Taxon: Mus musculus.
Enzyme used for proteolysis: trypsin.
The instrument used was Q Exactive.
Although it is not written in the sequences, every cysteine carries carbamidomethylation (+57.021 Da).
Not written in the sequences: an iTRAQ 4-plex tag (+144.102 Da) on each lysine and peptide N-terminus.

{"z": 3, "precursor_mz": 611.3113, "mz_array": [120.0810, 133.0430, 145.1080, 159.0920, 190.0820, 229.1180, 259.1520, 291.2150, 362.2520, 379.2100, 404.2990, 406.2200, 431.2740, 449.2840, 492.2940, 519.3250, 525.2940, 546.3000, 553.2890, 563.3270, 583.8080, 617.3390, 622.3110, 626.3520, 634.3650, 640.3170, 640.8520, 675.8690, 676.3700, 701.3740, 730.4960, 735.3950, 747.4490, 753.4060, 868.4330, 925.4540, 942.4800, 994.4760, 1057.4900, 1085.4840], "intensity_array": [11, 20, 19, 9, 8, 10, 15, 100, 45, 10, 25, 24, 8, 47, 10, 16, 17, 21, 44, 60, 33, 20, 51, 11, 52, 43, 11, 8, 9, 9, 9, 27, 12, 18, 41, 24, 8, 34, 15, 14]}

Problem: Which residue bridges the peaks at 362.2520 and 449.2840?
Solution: A difference of 87.0320 is observed; it matches serine (S), residue mass 87.0320.

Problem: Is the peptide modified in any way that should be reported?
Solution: None to report.

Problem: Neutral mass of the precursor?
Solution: Neutral mass = 3 × (m/z − 1.00728) = 1830.912 Da.

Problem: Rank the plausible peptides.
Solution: NFFSLDGCLANSAK
Confidence in the match: firm
Next best: none

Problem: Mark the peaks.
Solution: 120.0810 -> imm F | 133.0430 -> imm C(cam) | 145.1080 -> intact tag | 229.1180 -> int. LD | 259.1520 -> b1+ | 291.2150 -> y1+ | 362.2520 -> y2+ | 406.2200 -> b2+ | 431.2740 -> y3-H2O+ | 449.2840 -> y3+ | 525.2940 -> a3+ | 546.3000 -> y4-NH3+ | 553.2890 -> b3+ | 563.3270 -> y4+ | 617.3390 -> y5-NH3+ | 622.3110 -> b4-H2O+ | 634.3650 -> y5+ | 640.3170 -> b4+ | 735.3950 -> b5-H2O+ | 747.4490 -> y6+ | 753.4060 -> b5+ | 868.4330 -> b6+ | 925.4540 -> b7+ | 1057.4900 -> a8+ | 1085.4840 -> b8+